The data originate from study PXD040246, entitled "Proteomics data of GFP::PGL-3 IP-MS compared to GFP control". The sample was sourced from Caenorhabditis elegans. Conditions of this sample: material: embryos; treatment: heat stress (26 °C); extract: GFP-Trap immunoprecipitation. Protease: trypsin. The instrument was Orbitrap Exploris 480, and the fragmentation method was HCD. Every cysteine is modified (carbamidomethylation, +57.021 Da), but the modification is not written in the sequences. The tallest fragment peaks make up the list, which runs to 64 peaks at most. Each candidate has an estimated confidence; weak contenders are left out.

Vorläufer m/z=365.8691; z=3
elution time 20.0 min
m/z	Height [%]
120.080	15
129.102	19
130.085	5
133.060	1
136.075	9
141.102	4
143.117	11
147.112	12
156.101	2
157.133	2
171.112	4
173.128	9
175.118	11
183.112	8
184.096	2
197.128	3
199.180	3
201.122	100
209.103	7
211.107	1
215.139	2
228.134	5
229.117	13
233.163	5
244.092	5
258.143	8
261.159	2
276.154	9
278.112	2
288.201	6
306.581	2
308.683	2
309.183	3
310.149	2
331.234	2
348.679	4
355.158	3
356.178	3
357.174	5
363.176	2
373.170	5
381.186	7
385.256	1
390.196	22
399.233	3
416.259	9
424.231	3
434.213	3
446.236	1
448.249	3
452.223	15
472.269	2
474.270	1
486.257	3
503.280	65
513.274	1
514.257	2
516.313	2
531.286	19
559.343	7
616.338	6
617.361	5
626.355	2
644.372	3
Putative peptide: HATAALDQLR (high, 99%)
Formula: C46H78N16O15
Calculated mass: 1094.5833 Da
Precursor error: +2.0 ppm
Explained intensity: 19%
Cleavages seen: 8 of 9
Species: Caenorhabditis elegans
Measured neutral mass: 1094.585 Da
Residues whose order the peaks leave open: H1-A2
Identified fragments: 175.118 = y1, 288.201 = y2, 416.259 = y3, 531.286 = y4, 644.372 = y5, 209.103 = b2, 310.149 = b3, 381.186 = b4, 452.223 = b5, 399.233 = y3-NH3, 513.274 = y4-H2O, 514.257 = y4-NH3, 626.355 = y5-H2O, 363.176 = b4-H2O, 434.213 = b5-H2O, 424.231 = a5